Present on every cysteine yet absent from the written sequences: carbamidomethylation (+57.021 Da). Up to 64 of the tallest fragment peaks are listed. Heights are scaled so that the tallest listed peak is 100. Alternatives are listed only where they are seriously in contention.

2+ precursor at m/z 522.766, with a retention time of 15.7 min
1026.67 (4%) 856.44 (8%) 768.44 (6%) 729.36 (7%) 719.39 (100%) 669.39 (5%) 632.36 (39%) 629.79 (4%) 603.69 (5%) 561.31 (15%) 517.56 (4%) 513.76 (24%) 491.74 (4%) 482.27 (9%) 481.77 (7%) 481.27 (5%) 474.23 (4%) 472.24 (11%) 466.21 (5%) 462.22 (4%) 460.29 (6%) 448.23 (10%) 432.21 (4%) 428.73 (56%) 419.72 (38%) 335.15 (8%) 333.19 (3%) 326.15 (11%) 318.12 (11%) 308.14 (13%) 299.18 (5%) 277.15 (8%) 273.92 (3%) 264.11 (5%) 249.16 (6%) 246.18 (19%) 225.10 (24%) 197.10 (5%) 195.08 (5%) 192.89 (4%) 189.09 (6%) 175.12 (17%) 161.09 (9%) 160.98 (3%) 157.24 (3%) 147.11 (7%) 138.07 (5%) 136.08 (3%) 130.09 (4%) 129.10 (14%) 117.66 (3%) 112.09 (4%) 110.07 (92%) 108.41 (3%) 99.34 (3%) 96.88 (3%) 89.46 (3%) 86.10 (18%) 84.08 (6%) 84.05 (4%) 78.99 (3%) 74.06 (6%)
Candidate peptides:
#1 TSHSAIICR, 99%
PTMs: only the fixed ones; Explained intensity: 72%; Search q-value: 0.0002; Observed mass: 1043.517 Da
Ions assigned: 74.06 is a1 | 86.10 is L/I immonium | 110.07 is H immonium | 112.09 is R-17 immonium | 161.09 is a2 | 175.12 is y1 | 189.09 is b2 | 197.10 is internal SH-28 | 225.10 is internal SH | 308.14 is b3-18 | 318.12 is y2-17 | 326.15 is b3 | 335.15 is y2 | 419.72 is y7-18^2 | 428.73 is y7^2 | 448.23 is y3 | 466.21 is b5-18 | 472.24 is y8^2 | 513.76 is parent-18^2 | 561.31 is y4 | 632.36 is y5 | 719.39 is y6 | 856.44 is y7

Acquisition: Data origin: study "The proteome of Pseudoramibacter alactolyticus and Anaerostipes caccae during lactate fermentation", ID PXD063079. The study's record names Anaerostipes caccae and Pseudoramibacter alactolyticus. The sample: material: cells; time: mid-exponential phase. Protease for the digest: trypsin. Instrument and fragmentation method: Q Exactive, HCD.